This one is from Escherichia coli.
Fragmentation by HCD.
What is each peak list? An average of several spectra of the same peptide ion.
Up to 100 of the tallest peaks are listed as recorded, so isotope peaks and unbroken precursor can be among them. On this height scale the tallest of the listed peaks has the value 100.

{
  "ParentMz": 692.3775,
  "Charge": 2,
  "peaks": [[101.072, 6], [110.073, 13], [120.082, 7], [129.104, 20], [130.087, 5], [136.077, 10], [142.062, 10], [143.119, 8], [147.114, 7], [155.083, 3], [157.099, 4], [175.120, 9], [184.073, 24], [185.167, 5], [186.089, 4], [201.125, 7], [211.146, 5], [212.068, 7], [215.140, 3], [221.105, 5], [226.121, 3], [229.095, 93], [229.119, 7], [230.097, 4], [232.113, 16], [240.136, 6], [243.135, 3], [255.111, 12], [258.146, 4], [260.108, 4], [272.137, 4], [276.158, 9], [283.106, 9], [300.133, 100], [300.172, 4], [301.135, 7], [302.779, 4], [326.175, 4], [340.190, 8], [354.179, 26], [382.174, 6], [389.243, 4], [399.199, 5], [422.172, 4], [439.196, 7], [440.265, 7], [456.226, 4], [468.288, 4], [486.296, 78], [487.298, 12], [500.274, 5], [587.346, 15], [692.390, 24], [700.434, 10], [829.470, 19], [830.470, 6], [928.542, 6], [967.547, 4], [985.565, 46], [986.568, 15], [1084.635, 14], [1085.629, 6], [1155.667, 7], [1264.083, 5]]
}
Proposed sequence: [+57.0215]-GNAVGVELTPLEK (99%)
Modifications: carbamidomethylation on the N-terminus; Chemical formula: C60H102N16O21; Calculated monoisotopic mass: 1382.7405 Da; Share of listed intensity explained: 75%; From protein: 1-deoxy-D-xylulose-5-phosphate synthase (dxs, P77488); Taxon: Escherichia coli; Order not fixed by the main ion series: G1-N2
What each peak is: y1-18 129.104 | y1-17 130.087 | y1 147.114 | internal VG 157.099 | internal NA 186.089 | internal VE-28 201.125 | internal PL 211.146 | b2-17 212.068 | internal LT 215.140 | b2 229.095 | internal VE 229.119 | b2 isotope 230.097 | internal EL 243.135 | y2-18 258.146 | a3 272.137 | y2 276.158 | b3-17 283.106 | b3 300.133 | b3 isotope 301.135 | internal PLE 340.190 | b4-17 382.174 | y3 389.243 | b4 399.199 | b5-17 439.196 | b5 456.226 | y4-18 468.288 | y4 486.296 | y4 isotope 487.298 | y5 587.346 | precursor(2+) 692.390 | y6 700.434 | y7 829.470 | y7 isotope 830.470 | y8 928.542 | y9-18 967.547 | y9 985.565 | y9 isotope 986.568 | y10 1084.635 | y10 isotope 1085.629 | y11 1155.667